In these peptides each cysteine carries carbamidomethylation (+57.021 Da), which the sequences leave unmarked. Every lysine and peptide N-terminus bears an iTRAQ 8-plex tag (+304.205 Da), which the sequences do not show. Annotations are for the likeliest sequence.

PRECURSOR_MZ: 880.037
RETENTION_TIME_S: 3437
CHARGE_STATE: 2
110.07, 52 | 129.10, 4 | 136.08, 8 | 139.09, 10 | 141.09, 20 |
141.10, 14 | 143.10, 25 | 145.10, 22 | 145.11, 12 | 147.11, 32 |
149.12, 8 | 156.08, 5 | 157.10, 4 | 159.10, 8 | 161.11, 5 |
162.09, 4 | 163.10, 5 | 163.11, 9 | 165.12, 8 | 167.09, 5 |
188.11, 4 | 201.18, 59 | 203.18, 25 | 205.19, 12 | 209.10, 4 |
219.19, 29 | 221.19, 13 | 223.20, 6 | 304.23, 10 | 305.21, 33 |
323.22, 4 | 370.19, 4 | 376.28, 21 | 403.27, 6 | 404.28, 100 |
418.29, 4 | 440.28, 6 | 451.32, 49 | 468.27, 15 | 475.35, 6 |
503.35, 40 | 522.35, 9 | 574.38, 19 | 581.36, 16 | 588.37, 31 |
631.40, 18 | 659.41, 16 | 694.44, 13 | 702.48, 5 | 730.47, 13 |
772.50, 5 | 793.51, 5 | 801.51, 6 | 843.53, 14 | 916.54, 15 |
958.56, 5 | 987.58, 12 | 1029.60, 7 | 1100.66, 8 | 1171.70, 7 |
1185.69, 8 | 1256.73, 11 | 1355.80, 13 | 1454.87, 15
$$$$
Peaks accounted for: y1 +K = 451.32 | y2 +H = 588.37 | y3 +A = 659.41 | y4 +L = 772.50 | y5 +A = 843.53 | b1 +V = 404.28 | b2 +V = 503.35 | b3 +A = 574.38 | b4 +G = 631.40 | b5 +V = 730.47 | b6 +A = 801.51 | a1 = 376.28 | a2 = 475.35 | a5 = 702.48 | imm(H) = 110.07 | tag ion = 305.21
Proposed peptide: VVAGVANALAHK isolated at M+1, probable, 90%
Modifications: only the fixed ones | Elemental formula: C65[13C]14H136N22[15N]2O20 | Monoisotopic mass: 1757.0773 Da | Explained intensity: 44% | Measured neutral mass: 1758.059 Da (M+1 peak) | Residues whose order the peaks leave open: none

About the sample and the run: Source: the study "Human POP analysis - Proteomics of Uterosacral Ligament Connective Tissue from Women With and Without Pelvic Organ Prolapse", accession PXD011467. Organism: Homo sapiens. The digesting enzyme was trypsin. Mass spectrometer: Q Exactive.